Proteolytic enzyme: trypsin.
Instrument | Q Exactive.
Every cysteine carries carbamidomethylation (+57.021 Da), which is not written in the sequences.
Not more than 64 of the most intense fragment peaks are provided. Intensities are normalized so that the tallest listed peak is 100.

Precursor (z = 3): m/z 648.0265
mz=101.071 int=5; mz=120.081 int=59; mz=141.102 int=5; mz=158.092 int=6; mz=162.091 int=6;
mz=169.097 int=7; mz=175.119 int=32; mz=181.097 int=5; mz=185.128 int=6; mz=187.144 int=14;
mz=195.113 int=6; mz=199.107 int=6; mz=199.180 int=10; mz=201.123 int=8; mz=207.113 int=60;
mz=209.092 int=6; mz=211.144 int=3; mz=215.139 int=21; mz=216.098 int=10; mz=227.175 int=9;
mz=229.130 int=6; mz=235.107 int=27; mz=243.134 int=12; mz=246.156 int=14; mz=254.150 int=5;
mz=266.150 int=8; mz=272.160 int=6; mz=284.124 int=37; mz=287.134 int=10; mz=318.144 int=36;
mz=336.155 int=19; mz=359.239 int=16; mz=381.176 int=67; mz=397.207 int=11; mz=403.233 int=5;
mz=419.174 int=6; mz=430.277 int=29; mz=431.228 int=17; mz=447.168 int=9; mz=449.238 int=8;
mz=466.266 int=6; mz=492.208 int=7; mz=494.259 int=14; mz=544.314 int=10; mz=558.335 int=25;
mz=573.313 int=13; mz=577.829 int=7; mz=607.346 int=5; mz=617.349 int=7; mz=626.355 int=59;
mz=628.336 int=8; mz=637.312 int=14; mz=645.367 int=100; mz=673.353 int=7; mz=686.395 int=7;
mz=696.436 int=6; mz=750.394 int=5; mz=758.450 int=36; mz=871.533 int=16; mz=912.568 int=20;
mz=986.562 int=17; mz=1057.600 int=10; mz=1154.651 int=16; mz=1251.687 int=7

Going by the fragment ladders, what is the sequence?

The 3+ precursor at m/z 648.0265 corresponds to a neutral mass of 1941.058 Da.

y series, read from the C-terminus, beginning at water plus a proton (19.018):
y1 175.119: +156.101 = R
y2 246.156: +71.037 = A
y3 359.239: +113.083 = L/I
y4 430.277: +71.038 = A
y5 558.335: +128.058 = Q
y6 645.367: +87.032 = S
y7 758.450: +113.083 = L/I
y8 871.533: +113.083 = L/I
y9 986.562: +115.029 = D
y10 1057.600: +71.038 = A
y11 1154.651: +97.051 = P
Interval from the last y ion to the full peptide (MH+): 787.41 = unidentified residues

b series from the N-terminal end, starting value H+ (1.007):
b2 235.107: +234.100 = a gap (could be A + Y, or F + S, or H + P, in either order)
b3 336.155: +101.048 = T
b4 449.238: +113.083 = L/I

b 449.238 plus y 1154.651 differs from the neutral mass plus two protons by 339.18 = unidentified residues

Combined: [234.100 Da]TL[339.18 Da]PADLLSQALAR. These steps give only the mass of each gap. Mass does not tell L from I, so L stands for either.

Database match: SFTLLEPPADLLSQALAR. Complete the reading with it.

SF weighs 234.100, for the gap of 234.100.
LEP weighs 339.179, for the gap of 339.18.
The whole peptide comes to 1941.057 Da, against 1941.058 measured.

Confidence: almost certain
Interpreted peaks: imm. Q (101.071), imm. F (120.081), int(PA-CO) (141.102), y1-NH3 (158.092), int(PA) (169.097), y1 (175.119), int(AL) (185.128), int(TL-CO) (187.144), int(PP) (195.113), int(LL-CO) (199.180), int(LS) (201.123), a2 (207.113), int(TL) (215.139), int(SQ) (216.098), int(LL) (227.175), y2-NH3 (229.130), b2 (235.107), int(LE) (243.134), y2 (246.156), int(PPA) (266.150), int(PAD) (284.124), int(SQA) (287.134), b3-H2O (318.144), b3 (336.155), y3 (359.239), int(PPAD) (381.176), int(PADL) (397.207), y4 (430.277), b4-H2O (431.228), b4 (449.238), int(PPADL) (494.259), b5-H2O (544.314), y5 (558.335), y11^2+ (577.829), int(PPADLL) (607.346), y12-H2O^2+ (617.349), y12^2+ (626.355), y6-NH3 (628.336), y6 (645.367), b6-H2O (673.353), y7 (758.450), y8 (871.533), y9 (986.562), y10 (1057.600), y11 (1154.651)